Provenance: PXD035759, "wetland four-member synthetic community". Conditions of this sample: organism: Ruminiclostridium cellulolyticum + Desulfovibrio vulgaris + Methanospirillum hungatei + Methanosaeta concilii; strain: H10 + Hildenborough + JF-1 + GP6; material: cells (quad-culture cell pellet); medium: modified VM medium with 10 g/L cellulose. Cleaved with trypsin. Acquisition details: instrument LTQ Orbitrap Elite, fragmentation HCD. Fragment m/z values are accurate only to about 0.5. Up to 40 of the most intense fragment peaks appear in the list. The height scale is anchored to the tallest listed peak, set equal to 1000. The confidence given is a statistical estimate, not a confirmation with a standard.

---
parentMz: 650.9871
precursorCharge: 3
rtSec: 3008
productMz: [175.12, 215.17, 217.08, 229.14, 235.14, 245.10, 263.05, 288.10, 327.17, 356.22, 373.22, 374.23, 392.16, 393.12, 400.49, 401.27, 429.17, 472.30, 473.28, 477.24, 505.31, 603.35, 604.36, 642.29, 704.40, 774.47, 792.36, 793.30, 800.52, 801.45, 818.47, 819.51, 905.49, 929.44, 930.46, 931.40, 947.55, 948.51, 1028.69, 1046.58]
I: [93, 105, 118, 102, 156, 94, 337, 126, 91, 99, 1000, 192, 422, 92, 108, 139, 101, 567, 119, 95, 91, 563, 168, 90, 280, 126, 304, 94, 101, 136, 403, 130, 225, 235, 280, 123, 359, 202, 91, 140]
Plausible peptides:
1. FDEITADLVENTMVPTR	0.99
Chemical formula: C84H135N21O30S | Calculated monoisotopic mass: 1949.9404 Da | Precursor error: -0.5 ppm | Backbone bonds with an ion: 12 of 16 | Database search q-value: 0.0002 | Protein: Chaperone protein DnaK (dnaK, B8I305) | Location: 276-292 | Observed mass: 1949.939 Da
Assigned peaks: 373.22 is y3, 472.30 is y4, 603.35 is y5, 392.16 is b3, 818.47 is y7, 947.55 is y8, 263.05 is b2, 792.36 is b7, 930.46 is y8-NH3, 704.40 is y6, 929.44 is y8-H2O, 905.49 is b8, 948.51 is y8 M+1, 374.23 is y3 M+1, 604.36 is y5 M+1, 235.14 is a2, 1046.58 is y9, 801.45 is y7-NH3, 819.51 is y7 M+1, 931.40 is y8-NH3 M+1, 473.28 is y4 M+1, 800.52 is y7-H2O, 356.22 is y3-NH3, 477.24 is a4, 793.30 is b7 M+1, 245.10 is b2-H2O, 175.12 is y1, 393.12 is b3 M+1, 505.31 is b4